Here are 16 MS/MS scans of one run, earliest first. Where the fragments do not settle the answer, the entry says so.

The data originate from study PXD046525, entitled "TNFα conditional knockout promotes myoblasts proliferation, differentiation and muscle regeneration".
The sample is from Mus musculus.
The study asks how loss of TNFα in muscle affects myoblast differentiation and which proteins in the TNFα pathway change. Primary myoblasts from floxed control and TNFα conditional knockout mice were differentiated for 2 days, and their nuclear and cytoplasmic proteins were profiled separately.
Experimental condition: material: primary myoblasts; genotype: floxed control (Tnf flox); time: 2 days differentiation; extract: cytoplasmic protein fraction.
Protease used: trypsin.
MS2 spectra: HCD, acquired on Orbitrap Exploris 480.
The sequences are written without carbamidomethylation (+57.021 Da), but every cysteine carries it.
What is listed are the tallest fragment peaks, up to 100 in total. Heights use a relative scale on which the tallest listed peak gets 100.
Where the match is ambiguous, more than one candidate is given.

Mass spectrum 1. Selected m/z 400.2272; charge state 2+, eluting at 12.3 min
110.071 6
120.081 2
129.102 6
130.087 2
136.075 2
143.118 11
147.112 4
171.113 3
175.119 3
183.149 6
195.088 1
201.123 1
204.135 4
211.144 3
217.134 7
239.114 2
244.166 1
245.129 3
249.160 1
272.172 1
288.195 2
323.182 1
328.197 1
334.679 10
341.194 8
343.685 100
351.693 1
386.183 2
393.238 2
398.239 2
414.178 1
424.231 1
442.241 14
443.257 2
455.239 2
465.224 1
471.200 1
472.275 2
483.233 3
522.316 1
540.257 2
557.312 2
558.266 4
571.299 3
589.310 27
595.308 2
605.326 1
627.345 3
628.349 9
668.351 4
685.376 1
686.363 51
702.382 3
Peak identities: 343.685 is y6++ | 686.363 is y6 | 589.310 is y5 | 442.241 is y4 | 334.679 is y6-H2O++ | 341.194 is y3 | 217.134 is internal-PF-CO | 129.102 is y1-H2O | 110.071 is H immonium | 183.149 is a2 | 204.135 is y2 | 147.112 is y1 | 668.351 is y6-H2O | 483.233 is internal-PFTH | 211.144 is b2 | 571.299 is y5-H2O | 245.129 is internal-PF | 120.081 is F immonium | 130.087 is y1-NH3 | 540.257 is internal-PFTHG | 386.183 is internal-FTH | 239.114 is internal-TH | 323.182 is y3-H2O | 195.088 is internal-HG | 424.231 is y4-H2O
Peptide call: IPFTHGK (0.99)

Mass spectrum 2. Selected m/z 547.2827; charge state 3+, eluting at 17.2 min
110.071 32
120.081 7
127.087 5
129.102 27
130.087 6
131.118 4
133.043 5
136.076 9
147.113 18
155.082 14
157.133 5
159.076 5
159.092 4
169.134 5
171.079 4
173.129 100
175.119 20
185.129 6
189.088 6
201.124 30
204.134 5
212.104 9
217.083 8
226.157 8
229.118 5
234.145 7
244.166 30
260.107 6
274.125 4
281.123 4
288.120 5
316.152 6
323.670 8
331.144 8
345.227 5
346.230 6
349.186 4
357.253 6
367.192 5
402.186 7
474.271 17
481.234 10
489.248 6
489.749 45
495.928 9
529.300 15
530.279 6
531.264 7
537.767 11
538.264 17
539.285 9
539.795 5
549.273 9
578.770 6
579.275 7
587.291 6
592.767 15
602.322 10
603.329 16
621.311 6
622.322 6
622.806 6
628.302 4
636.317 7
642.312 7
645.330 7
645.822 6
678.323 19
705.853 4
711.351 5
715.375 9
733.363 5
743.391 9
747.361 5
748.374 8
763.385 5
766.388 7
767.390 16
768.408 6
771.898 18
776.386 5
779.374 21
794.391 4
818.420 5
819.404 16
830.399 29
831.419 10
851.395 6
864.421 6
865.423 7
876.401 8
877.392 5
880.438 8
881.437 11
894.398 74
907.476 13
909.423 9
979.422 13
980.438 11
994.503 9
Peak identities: 110.071 is H immonium | 244.166 is y2 | 129.102 is y1-H2O | 771.898 is y15++ | 147.113 is y1 | 592.767 is b12++ | 155.082 is b2 | 907.476 is y8 | 994.503 is y9 | 495.928 is y14+++ | 743.391 is y14++ | 226.157 is y2-H2O | 323.670 is b7++ | 645.330 is y12++ | 642.312 is b13++ | 636.317 is y12-H2O++ | 489.248 is y9-NH3++ | 357.253 is y3 | 130.087 is y1-NH3 | 127.087 is a2 | 733.363 is b8 | 763.385 is y15-NH3++ | 133.043 is C(cam) immonium | 747.361 is b15++ | 367.192 is b8++
Peptide call: PGPVSAHSPCGHVLPK (0.99)

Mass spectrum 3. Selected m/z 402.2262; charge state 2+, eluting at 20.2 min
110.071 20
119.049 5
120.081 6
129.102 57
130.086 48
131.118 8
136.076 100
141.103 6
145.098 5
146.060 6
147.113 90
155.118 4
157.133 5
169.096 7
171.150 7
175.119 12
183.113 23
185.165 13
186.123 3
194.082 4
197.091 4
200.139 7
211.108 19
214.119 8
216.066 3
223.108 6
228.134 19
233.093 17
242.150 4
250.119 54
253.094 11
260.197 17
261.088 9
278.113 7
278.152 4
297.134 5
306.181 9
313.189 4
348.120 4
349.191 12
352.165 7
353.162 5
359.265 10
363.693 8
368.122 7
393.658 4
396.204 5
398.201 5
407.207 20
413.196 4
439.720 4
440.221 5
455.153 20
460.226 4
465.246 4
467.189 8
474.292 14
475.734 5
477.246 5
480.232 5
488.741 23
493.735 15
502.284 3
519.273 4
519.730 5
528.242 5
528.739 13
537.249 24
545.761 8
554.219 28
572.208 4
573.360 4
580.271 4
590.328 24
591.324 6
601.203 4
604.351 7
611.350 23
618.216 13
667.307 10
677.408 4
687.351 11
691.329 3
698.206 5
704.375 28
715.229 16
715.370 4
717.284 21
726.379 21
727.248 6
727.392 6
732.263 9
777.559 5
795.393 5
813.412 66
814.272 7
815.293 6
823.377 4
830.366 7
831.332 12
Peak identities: 147.113 is y1 | 129.102 is y1-H2O | 130.086 is y1-NH3 | 704.375 is y6 | 590.328 is y5 | 349.191 is y3 | 687.351 is y6-NH3 | 214.119 is b2 | 477.246 is y4 | 197.091 is b2-NH3 | 278.152 is y2 | 460.226 is y4-NH3 | 186.123 is a2
Peptide call: VNLQAMK (0.99)

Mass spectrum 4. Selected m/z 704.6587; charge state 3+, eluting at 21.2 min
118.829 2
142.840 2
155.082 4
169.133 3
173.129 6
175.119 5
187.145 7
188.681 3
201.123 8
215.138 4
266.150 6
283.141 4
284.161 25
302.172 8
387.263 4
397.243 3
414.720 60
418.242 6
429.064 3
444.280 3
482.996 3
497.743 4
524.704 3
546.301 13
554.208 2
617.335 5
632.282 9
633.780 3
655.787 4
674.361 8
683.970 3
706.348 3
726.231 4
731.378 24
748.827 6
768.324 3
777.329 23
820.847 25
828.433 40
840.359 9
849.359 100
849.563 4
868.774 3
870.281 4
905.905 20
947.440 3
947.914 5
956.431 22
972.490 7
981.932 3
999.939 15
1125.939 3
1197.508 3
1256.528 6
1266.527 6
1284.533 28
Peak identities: 849.359 is y21++ | 414.720 is y10++ | 828.433 is y10 | 1284.533 is b15 | 284.161 is b3-H2O | 820.847 is y20++ | 731.378 is y9 | 777.329 is y19++ | 956.431 is y23++ | 905.905 is y22++ | 999.939 is y24++ | 546.301 is y6 | 840.359 is y21-H2O++ | 201.123 is b2 | 302.172 is b3 | 674.361 is y8 | 187.145 is internal-TL-CO | 972.490 is y12 | 418.242 is y4 | 173.129 is a2 | 1266.527 is b15-H2O | 748.827 is y18++ | 947.914 is y23-NH3++ | 175.119 is y1 | 617.335 is y7 | 283.141 is internal-PGGA | 155.082 is internal-PG | 655.787 is y16++ | 215.138 is internal-TL | 397.243 is b4-H2O | 1197.508 is b14 | 768.324 is y19-H2O++
Peptide call: LSTLGSGGESGGDGSPGGAGATAAR and a sodium ion in place of a proton (+21.982 Da), position not fixed by the fragments (0.90)

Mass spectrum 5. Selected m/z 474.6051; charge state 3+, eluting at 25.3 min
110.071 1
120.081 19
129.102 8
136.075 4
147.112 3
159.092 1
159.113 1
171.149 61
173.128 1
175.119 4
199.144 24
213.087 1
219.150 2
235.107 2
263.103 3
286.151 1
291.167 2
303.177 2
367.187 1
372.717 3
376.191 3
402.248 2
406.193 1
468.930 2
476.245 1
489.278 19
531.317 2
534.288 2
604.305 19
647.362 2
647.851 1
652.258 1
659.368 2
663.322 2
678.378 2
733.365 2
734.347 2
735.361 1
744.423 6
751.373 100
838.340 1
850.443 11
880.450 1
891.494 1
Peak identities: 120.081 is F immonium | 129.102 is y1-H2O | 744.423 is y7 | 372.717 is y7++ | 147.112 is y1 | 531.317 is b5 | 291.167 is y3 | 534.288 is y5 | 468.930 is precursor-NH3+++ | 678.378 is b6 | 891.494 is y8 | 406.193 is y4
Peptide call: KTTSLFPIKN(deam)GSK (0.90)

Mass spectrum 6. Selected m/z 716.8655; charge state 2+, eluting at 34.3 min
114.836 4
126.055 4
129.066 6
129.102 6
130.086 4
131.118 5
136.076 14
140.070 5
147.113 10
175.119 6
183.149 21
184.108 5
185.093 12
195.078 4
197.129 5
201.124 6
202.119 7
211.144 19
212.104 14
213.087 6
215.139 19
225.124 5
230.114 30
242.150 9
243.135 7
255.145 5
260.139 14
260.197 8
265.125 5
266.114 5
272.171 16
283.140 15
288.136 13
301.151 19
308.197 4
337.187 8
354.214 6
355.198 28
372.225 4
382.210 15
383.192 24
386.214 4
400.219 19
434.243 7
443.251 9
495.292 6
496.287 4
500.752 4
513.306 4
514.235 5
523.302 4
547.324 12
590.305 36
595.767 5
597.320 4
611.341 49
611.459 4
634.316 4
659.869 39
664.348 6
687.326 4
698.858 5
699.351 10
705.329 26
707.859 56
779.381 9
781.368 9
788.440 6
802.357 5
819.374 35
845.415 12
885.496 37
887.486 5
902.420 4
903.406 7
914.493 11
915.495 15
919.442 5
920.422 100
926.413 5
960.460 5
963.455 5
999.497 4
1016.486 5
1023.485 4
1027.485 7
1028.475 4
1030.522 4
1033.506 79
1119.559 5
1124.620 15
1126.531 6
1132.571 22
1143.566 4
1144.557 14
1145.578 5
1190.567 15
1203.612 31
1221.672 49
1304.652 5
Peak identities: 920.422 is y8 | 1033.506 is y9 | 707.859 is precursor-H2O++ | 590.305 is y5 | 819.374 is y7 | 1203.612 is y11 | 230.114 is b2 | 705.329 is y6 | 383.192 is b4-NH3 | 1132.571 is y10 | 301.151 is b3 | 215.139 is internal-IT | 400.219 is b4 | 272.171 is y2 | 382.210 is b4-H2O | 283.140 is b3-H2O | 212.104 is b2-H2O | 202.119 is a2 | 175.119 is y1 | 495.292 is b5-H2O | 213.087 is b2-NH3 | 1016.486 is y9-NH3 | 255.145 is y2-NH3 | 1304.652 is y12 | 197.129 is internal-IT-H2O | 386.214 is y3 | 902.420 is y8-H2O | 372.225 is a4 | 513.306 is b5 | 597.320 is b6-NH3
Peptide call: QTAVITNN(deam)GFNPR (0.99)

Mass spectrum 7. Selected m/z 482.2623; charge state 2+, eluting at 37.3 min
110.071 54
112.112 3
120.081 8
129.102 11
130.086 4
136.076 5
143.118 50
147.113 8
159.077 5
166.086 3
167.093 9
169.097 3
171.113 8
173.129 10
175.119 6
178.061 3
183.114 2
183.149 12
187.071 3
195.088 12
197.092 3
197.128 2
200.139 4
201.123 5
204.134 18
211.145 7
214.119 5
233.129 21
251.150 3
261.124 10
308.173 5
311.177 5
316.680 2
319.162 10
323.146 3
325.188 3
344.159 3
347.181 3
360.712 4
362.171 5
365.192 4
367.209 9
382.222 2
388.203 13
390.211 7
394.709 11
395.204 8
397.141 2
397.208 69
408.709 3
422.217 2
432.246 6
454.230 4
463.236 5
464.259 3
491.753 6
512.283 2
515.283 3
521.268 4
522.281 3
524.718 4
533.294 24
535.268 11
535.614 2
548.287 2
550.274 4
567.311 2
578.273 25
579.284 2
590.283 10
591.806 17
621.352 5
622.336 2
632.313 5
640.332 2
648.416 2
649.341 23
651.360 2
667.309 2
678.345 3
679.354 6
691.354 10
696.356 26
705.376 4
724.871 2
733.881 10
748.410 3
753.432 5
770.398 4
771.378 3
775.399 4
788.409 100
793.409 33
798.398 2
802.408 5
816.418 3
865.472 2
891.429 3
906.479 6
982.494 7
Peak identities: 397.208 is y7++ | 143.118 is a2 | 793.409 is y7 | 696.356 is y6 | 533.294 is y5 | 204.134 is y2 | 388.203 is y7-H2O++ | 129.102 is y1-H2O | 319.162 is y3 | 590.283 is internal-PYTLN(deam) | 171.113 is b2 | 147.113 is y1 | 432.246 is y4 | 362.171 is internal-PYT | 136.076 is Y immonium | 130.086 is y1-NH3 | 775.399 is y7-H2O | 678.345 is y6-H2O | 344.159 is internal-PYT-H2O | 515.283 is y5-H2O
Peptide call: GIPYTLN(deam)GK (0.99)

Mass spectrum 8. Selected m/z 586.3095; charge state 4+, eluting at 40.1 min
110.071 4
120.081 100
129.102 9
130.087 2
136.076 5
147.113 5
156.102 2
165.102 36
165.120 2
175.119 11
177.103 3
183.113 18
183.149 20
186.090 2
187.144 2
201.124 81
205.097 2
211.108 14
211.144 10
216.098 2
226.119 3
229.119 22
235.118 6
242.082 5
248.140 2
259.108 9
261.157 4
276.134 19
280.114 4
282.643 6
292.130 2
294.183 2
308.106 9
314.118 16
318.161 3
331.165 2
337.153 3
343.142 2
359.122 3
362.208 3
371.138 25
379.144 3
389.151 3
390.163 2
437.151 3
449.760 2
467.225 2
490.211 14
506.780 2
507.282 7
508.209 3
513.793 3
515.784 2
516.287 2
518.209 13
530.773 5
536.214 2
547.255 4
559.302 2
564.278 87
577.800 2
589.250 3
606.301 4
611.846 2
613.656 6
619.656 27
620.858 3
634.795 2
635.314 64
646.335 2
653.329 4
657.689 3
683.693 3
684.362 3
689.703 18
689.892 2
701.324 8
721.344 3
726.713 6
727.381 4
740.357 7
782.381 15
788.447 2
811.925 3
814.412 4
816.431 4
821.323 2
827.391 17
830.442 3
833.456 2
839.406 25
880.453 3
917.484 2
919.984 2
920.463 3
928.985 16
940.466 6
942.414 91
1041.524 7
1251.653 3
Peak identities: 120.081 is F immonium | 635.314 is y5-H2O | 619.656 is y16+++ | 276.134 is b2 | 689.703 is y18+++ | 827.391 is y7 | 928.985 is y16++ | 129.102 is y1-H2O | 259.108 is b2-NH3 | 1041.524 is y9 | 740.357 is y6 | 940.466 is y8 | 147.113 is y1 | 136.076 is Y immonium | 653.329 is y5 | 110.071 is H immonium | 261.157 is y2 | 606.301 is internal-PHENK | 1251.653 is y11 | 318.161 is y5-H2O++ | 362.208 is y3 | 811.925 is y14++ | 920.463 is y16-NH3++ | 880.453 is y15++ | 577.800 is y10++ | 248.140 is a2 | 130.087 is y1-NH3 | 919.984 is y16-H2O++
Peptide call: FQPLPHENKPLTLSSYQTNK (0.99)

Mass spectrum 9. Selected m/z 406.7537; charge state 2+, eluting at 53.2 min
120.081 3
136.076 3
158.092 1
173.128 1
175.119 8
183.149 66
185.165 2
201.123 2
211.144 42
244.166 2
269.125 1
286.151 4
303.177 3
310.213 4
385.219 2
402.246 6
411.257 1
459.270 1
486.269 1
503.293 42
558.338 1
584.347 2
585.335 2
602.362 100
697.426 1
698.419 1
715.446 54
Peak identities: 602.362 is y5 | 183.149 is a2 | 715.446 is y6 | 211.144 is b2 | 503.293 is y4 | 175.119 is y1 | 402.246 is y3 | 286.151 is y2-NH3 | 310.213 is b3 | 303.177 is y2 | 585.335 is y5-NH3 | 584.347 is y5-H2O | 201.123 is internal-VT | 385.219 is y3-NH3 | 411.257 is b4 | 173.128 is internal-VT-CO | 698.419 is y6-NH3 | 486.269 is y4-NH3 | 158.092 is y1-NH3
Peptide call: PLVTVQR (0.99)

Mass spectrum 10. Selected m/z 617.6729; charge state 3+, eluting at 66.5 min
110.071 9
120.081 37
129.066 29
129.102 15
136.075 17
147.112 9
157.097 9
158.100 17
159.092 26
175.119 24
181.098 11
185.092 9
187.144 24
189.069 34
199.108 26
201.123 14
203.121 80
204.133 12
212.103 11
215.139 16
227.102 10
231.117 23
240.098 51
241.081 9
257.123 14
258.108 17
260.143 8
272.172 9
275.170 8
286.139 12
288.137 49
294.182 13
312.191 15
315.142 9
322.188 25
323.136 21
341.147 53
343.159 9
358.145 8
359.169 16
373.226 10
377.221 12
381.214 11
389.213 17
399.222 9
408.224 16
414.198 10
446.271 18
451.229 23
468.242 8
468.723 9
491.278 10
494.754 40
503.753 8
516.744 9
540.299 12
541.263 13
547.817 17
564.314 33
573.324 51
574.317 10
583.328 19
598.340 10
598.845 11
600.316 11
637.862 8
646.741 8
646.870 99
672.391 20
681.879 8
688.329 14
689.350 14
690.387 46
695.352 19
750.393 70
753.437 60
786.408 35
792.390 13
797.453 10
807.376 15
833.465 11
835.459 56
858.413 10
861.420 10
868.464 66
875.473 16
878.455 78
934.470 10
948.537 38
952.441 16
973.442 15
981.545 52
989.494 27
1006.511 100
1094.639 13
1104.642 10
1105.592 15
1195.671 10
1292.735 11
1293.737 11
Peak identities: 646.870 is y12++ | 868.464 is y8 | 753.437 is y7 | 341.147 is b3-H2O | 981.545 is y9 | 240.098 is b2-H2O | 690.387 is y13++ | 175.119 is y1 | 583.328 is y5 | 446.271 is y4 | 547.817 is y10++ | 258.108 is b2 | 312.191 is internal-PTI | 294.182 is internal-PTI-H2O | 541.263 is b5-H2O | 1094.639 is y10 | 377.221 is y7++ | 540.299 is internal-PTIIN(deam) | 286.139 is internal-SPT | 598.845 is y11++ isotope | 1293.737 is y12 isotope | 1292.735 is y12 | 797.453 is y15++ | 1195.671 is y11 | 491.278 is y9++ | 598.340 is y11++ | 399.222 is internal-TLSP | 110.071 is H immonium | 241.081 is b2-NH3 | 637.862 is y12-H2O++ | 681.879 is y13-NH3++
Peptide call: EQTLSPTIIN(deam)GLHSIAR (0.99)

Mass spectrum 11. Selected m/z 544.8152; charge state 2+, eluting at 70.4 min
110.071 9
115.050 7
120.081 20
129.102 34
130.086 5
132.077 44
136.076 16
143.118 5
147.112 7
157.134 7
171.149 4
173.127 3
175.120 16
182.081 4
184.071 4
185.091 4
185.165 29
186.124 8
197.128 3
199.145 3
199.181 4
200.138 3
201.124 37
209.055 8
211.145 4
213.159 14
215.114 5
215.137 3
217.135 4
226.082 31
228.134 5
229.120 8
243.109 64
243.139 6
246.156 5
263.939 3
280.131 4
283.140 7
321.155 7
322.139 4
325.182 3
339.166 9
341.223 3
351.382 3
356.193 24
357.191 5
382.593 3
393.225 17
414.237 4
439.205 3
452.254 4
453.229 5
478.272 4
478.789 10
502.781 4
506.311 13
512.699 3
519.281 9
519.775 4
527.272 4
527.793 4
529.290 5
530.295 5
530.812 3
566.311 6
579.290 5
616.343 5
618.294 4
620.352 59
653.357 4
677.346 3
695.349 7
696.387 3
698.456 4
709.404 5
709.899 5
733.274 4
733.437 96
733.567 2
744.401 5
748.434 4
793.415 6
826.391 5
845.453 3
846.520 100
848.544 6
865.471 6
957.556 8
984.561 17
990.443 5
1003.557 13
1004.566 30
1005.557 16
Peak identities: 846.520 is y7 | 733.437 is y6 | 243.109 is b2 | 620.352 is y5 | 226.082 is b2-NH3 | 356.193 is b3 | 120.081 is F immonium | 393.225 is y3 | 175.120 is y1 | 506.311 is y4 | 339.166 is b3-NH3 | 957.556 is y8-NH3 | 215.114 is a2 | 246.156 is y2 | 228.134 is internal-LN | 452.254 is b4-NH3 | 200.138 is internal-LN-CO
Peptide call: NQLLNIFAR (0.99)

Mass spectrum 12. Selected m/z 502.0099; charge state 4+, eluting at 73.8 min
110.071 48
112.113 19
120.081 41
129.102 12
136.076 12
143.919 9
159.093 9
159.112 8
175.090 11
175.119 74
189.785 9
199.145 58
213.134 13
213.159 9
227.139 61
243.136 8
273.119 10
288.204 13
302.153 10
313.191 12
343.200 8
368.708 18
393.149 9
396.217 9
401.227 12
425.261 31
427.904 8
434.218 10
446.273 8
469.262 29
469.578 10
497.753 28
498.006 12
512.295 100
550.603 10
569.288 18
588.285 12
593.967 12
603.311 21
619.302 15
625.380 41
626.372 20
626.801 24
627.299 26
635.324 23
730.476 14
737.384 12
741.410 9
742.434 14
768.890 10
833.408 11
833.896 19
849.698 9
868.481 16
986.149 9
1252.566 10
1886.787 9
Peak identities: 512.295 is y4 | 175.119 is y1 | 227.139 is b2 | 199.145 is a2 | 110.071 is H immonium | 625.380 is y5 | 425.261 is y3 | 469.262 is b4 | 497.753 is precursor-NH3++++ | 627.299 is b11++ isotope | 626.801 is b11++ | 112.113 is a1 | 569.288 is b10++ | 368.708 is y6-NH3++ | 868.481 is y7 | 213.134 is y3++ | 288.204 is y2 | 313.191 is y5++ | 498.006 is precursor-NH3++++ isotope | 833.408 is y14++ | 1252.566 is b11 | 768.890 is y13++ | 243.136 is internal-IE
Peptide call: (+26)-ISIEMHGTLEDQLSHLR (0.85)

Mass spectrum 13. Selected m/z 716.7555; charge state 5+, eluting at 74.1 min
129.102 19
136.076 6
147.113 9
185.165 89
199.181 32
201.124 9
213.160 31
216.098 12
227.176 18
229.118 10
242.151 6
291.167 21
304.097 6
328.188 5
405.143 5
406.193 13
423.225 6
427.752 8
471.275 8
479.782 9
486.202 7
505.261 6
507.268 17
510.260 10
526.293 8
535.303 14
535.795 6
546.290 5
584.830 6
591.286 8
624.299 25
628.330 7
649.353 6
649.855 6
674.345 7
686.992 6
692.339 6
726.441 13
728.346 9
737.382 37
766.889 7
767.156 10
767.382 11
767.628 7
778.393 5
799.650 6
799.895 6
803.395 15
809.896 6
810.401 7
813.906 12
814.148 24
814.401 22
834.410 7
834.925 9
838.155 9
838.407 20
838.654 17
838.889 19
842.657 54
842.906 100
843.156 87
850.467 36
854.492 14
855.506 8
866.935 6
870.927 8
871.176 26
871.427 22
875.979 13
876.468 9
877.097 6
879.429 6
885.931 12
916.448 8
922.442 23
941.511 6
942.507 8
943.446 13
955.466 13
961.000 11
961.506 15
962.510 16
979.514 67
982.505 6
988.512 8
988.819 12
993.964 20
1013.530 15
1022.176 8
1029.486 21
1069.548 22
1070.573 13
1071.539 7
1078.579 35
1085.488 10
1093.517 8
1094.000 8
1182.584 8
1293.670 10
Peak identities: 185.165 is a2 | 213.160 is b2 | 922.442 is y25+++ | 1029.486 is y19++ | 291.167 is y3 | 993.964 is y18++ | 129.102 is y1-H2O | 943.446 is y17++ | 955.466 is y26+++ | 406.193 is y4 | 885.931 is y16++ | 1293.670 is b24++ | 147.113 is y1 | 1022.176 is y28+++ | 1093.517 is y20++ | 879.429 is y8 | 505.261 is y5 | 304.097 is internal-DGM | 405.143 is internal-DGMT | 328.188 is b3
Peptide call: VLDGMTVVHSIELQATDGHDRPLTDCTIVN(deam)SGK (0.98)

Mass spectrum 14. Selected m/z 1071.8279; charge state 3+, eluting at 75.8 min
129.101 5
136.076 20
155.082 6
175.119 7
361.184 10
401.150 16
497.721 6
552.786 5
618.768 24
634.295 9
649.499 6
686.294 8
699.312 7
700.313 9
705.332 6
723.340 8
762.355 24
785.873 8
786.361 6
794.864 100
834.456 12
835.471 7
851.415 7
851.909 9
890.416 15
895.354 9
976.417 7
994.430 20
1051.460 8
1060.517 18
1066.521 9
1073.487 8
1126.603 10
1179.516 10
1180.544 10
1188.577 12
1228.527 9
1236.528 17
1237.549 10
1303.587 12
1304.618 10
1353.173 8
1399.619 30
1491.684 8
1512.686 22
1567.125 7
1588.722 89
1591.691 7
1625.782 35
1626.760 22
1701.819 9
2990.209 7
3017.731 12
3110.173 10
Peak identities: 794.864 is y15++ | 1588.722 is y15 | 1625.782 is b14 | 762.355 is y7 | 618.768 is b11++ | 1512.686 is b13 | 994.430 is b8 | 136.076 is Y immonium | 1060.517 is y10 | 1236.528 is b11 | 401.150 is internal-PGMD | 890.416 is y8 | 1188.577 is y11 | 1303.587 is y12 | 361.184 is y3 | 1179.516 is b10 | 895.354 is b7 | 634.295 is y5 | 1701.819 is y16 | 700.313 is b12++ | 1051.460 is b9 | 1073.487 is y20-NH3++ | 785.873 is y15-H2O++ | 1491.684 is y14 | 175.119 is y1 | 851.415 is y16++ | 976.417 is b8-H2O | 705.332 is y6 | 786.361 is y15-NH3++ | 155.082 is internal-PG | 497.721 is b8++
Peptide call: NHTYN(deam)TYVGQGYIIPGMDQGLQGACIGER (0.55) / N(deam)HTYNTYVGQGYIIPGMDQGLQGACIGER (0.40)

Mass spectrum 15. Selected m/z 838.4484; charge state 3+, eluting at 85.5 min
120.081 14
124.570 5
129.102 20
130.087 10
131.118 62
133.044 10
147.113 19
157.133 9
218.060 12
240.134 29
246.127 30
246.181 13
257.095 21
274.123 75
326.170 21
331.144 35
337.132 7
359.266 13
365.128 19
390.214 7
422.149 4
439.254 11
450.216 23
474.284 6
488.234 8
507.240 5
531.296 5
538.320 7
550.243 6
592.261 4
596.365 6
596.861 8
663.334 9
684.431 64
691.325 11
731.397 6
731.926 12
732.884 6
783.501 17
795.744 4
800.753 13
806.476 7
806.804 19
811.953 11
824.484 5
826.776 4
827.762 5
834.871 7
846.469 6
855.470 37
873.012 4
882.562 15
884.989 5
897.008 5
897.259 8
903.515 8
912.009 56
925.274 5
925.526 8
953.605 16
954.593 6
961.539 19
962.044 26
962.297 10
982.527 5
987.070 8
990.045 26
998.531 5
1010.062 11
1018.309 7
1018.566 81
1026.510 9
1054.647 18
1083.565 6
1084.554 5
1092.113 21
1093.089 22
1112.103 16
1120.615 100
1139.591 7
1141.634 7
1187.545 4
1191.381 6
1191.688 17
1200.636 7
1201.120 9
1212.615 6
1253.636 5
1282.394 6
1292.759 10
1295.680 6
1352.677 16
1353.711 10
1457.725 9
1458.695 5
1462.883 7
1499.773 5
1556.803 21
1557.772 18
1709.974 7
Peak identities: 1120.615 is y22++ | 1018.566 is y20++ | 274.123 is b2 | 684.431 is y6 | 912.009 is y17++ | 855.470 is y16++ | 331.144 is b3 | 246.127 is a2 | 990.045 is y19++ | 962.044 is y18++ isotope | 326.170 is internal-PLD | 1092.113 is y21++ | 129.102 is y1-H2O | 961.539 is y18++ | 365.128 is internal-CGF | 147.113 is y1 | 1054.647 is y10 | 783.501 is y7 | 1112.103 is y22-NH3++ | 953.605 is y9 | 882.562 is y8 | 120.081 is F immonium | 359.266 is y3 | 246.181 is y2 | 800.753 is y23+++ | 218.060 is internal-CG | 731.926 is y14++ | 439.254 is internal-PLDL | 811.953 is y15++ | 691.325 is b7 | 1010.062 is y20-NH3++ | 1292.759 is y12 | 130.087 is y1-NH3 | 133.044 is C(cam) immonium | 663.334 is a7 | 596.861 is y11++ isotope | 1462.883 is y14 | 1200.636 is y23++ | 846.469 is y16-H2O++ | 596.365 is y11++ | 422.149 is internal-CGFG | 592.261 is b6
Peptide call: LCGFGGVLSCGLTHTAVVPLDLVK (0.99)

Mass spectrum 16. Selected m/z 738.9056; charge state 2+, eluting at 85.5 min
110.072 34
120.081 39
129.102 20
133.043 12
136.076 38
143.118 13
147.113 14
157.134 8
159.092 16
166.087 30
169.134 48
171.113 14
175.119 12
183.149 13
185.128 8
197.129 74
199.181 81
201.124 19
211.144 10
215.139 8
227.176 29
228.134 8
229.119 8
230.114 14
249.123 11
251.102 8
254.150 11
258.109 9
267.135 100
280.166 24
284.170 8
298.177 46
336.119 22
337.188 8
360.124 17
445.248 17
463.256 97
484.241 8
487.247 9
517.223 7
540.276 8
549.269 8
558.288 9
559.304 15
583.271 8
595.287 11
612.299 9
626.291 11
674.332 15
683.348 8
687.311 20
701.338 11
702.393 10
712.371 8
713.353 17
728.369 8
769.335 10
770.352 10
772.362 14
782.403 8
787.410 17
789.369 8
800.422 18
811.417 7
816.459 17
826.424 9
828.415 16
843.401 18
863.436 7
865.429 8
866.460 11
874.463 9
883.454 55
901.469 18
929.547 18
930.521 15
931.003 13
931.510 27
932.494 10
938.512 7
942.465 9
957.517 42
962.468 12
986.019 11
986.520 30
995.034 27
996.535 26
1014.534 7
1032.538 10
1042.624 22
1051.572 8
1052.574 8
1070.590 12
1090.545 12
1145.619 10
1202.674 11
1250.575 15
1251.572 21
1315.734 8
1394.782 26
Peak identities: 267.135 is y2 | 463.256 is y4 | 883.454 is b9-H2O | 298.177 is internal-PVT | 120.081 is F immonium | 166.087 is y1 | 996.535 is b10-H2O | 280.166 is internal-PVT-H2O | 901.469 is b9 | 800.422 is b8 | 445.248 is y4-H2O | 171.113 is b2 | 143.118 is a2 | 249.123 is y2-H2O | 254.150 is b3-H2O | 558.288 is b6 | 487.247 is b5 | 540.276 is b6-H2O | 782.403 is b8-H2O | 1014.534 is b10
Peptide call: AVTQSAEITIPVTF (0.99)